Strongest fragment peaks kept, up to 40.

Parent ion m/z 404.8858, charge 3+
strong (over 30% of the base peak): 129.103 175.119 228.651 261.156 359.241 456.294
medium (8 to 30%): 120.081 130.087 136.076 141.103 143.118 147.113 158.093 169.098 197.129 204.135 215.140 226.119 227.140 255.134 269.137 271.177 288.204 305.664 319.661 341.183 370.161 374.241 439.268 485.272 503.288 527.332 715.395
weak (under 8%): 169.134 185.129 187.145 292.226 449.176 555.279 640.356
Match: [+26.0157]-IDDKGMAPALR
Posterior probability: 0.90
Close rivals: none close
Theoretical neutral mass: 1211.6332 Da | Error: +1.9 ppm | Explained intensity: 55% | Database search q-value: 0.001 | Source protein: Plasminogen activator inhibitor 1 (SERPINE1, P05121) | Protein's organism: Homo sapiens | Precursor neutral mass: 1211.636 Da | Order taken from the database: I1-D2
Assigned peaks: {"internal AP-CO": 141.103, "y1-NH3+": 158.093, "internal AP": 169.098, "y1+": 175.119, "internal AL": 185.129, "a2+": 227.140, "y4++": 228.651, "b2+": 255.134, "b5-H2O++": 269.137, "y2-NH3+": 271.177, "y2+": 288.204, "y3+": 359.241, "b3+": 370.161, "y4-NH3+": 439.268, "y4+": 456.294, "y5+": 527.332, "b5+": 555.279, "y7+": 715.395}

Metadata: The specimen is from Homo sapiens. Conditions of this sample: strain: Panc-1; material: pancreatic ductal adenocarcinoma cells; treatment: pull-down with bait Flag-PAI-1; extract: anti-Flag immunoprecipitate. Proteolytic enzyme: trypsin. Spectra were recorded on Q Exactive Plus using HCD fragmentation.